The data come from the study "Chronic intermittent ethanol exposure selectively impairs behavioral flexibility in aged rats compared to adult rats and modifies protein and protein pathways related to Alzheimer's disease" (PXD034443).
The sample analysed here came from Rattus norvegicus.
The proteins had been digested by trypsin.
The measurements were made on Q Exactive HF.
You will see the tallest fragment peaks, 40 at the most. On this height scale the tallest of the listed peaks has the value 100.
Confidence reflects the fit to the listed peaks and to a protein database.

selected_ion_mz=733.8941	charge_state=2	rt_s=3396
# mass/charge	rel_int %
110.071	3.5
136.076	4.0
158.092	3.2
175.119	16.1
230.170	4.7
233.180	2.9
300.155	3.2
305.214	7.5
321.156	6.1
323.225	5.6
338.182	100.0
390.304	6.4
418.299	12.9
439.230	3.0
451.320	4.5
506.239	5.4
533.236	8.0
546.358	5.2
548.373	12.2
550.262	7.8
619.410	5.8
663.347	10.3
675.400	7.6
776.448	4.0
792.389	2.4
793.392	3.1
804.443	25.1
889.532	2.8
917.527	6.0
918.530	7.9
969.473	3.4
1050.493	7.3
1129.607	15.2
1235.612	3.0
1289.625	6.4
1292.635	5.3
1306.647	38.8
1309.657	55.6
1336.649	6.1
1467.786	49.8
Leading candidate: [TMTpro]-IQEEIPDYR
Assignment confidence: 0.99
Modifications: a TMTpro tag on the N-terminus
Molecular formula: C59[13C]7H104N14[15N]2O21
Monoisotopic mass: 1465.7737 Da
Precursor mass error: -0.1 ppm
Matched intensity: 51%
Bonds covered: 7 of 8
Protein's organism: Rattus norvegicus
Neutral mass: 1465.774 Da
Order taken from the database: P6-D7
Assignments: [(136.076, "imm Y"), (158.092, "y1-NH3"), (175.119, "y1"), (305.214, "tag ion"), (321.156, "y2-NH3"), (338.182, "y2"), (390.304, "a1"), (418.299, "b1"), (533.236, "y4-NH3"), (546.358, "b2"), (550.262, "y4"), (663.347, "y5"), (675.400, "b3"), (776.448, "a4"), (792.389, "y6"), (804.443, "b4"), (889.532, "a5"), (917.527, "b5"), (1129.607, "b7")]